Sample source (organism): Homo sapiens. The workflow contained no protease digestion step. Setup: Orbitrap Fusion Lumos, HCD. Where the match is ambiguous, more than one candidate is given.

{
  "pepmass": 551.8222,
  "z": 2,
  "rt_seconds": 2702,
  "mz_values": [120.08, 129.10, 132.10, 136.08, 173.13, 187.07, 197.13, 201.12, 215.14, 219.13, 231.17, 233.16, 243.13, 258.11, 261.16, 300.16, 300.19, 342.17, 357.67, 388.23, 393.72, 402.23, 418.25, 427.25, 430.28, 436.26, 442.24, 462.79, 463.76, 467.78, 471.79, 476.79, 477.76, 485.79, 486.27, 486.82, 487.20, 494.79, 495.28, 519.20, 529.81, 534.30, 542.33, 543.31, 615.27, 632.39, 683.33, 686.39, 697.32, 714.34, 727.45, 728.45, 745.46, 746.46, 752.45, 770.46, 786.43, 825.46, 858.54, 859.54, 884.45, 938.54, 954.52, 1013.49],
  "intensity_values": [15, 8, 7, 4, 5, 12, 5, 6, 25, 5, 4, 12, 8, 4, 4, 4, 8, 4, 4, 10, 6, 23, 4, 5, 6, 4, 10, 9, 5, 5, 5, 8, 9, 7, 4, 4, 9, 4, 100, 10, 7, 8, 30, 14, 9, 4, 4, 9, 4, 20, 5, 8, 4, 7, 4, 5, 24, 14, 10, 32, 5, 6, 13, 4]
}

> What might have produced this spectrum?
FLRTREPAL
Reliability: very likely, 95%
Not ruled out: none close

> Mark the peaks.
ion	m/z
y1	132.10
y3	300.19
y6	686.39
b2	261.16
b6 2+	402.23
b8 2+	486.27
y7-NH3	825.46
y8-NH3	938.54
b6-NH3	786.43
b6-NH3 2+	393.72
b7-NH3 2+	442.24
b8-NH3	954.52
b8-NH3 2+	477.76
a2	233.16
prec-NH3 2+	543.31
imm. F	120.08

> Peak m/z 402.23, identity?
That's b6 2+ at m/z 402.23, in other words the first 6 residues (FLRTRE), charge 2+.

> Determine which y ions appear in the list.
y1, y3 and y6.

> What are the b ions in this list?
b2, b6 and b8.

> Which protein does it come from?
EP300-interacting inhibitor of differentiation 1 (EID1, Q9Y6B2), residues 135 to 143.